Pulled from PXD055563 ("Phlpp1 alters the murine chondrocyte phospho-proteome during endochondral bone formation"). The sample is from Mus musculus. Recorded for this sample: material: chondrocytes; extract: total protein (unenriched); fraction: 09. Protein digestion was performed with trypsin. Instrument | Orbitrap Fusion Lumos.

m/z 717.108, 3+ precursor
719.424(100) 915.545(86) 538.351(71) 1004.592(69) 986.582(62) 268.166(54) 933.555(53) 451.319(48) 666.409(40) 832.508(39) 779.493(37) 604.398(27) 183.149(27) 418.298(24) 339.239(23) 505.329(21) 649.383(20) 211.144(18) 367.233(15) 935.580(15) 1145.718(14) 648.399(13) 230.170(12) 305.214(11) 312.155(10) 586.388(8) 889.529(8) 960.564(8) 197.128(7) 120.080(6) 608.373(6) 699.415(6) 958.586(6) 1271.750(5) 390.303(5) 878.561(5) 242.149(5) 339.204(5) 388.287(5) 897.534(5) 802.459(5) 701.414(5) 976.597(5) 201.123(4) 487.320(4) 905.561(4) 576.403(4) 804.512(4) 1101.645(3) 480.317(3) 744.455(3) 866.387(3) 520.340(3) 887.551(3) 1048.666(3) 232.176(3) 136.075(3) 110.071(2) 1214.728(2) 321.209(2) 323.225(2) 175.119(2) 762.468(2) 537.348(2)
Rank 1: (+304.21)-LSVDLTAPLGVLQSK(+304.21) [very high]
Modified residues: a TMTpro tag on the N-terminus and a TMTpro tag on K15; Molecular formula: C85[13C]14H171N19[15N]4O28; Theoretical neutral mass: 2148.3015 Da; Bonds covered: 14 of 14; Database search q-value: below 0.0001; Organism: Mus musculus; Order not fixed by the main ion series: none
Annotated peaks: 183.149 = int PL-CO | 211.144 = int PL | 242.149 = int LQ | 268.166 = int PLG | 305.214 = whole tag | 339.204 = int APLG | 367.233 = int PLGV | 390.303 = a1 | 418.298 = b1 | 451.319 = y1 | 480.317 = int PLGVL | 487.320 = b2-H2O | 505.329 = b2 | 520.340 = y2-H2O | 538.351 = y2 | 576.403 = a3 | 586.388 = b3-H2O | 604.398 = b3 | 608.373 = int PLGVLQ | 648.399 = y3-H2O | 649.383 = y3-NH3 | 666.409 = y3 | 701.414 = b4-H2O | 719.424 = b4 | 762.468 = y4-NH3 | 779.493 = y4 | 804.512 = a5 | 832.508 = b5 | 878.561 = y5 | 905.561 = a6 | 915.545 = b6-H2O | 933.555 = b6 | 935.580 = y6 | 976.597 = a7 | 986.582 = b7-H2O | 1004.592 = b7 | 1048.666 = y7 | 1101.645 = b8 | 1145.718 = y8 | 1214.728 = b9 | 1271.750 = b10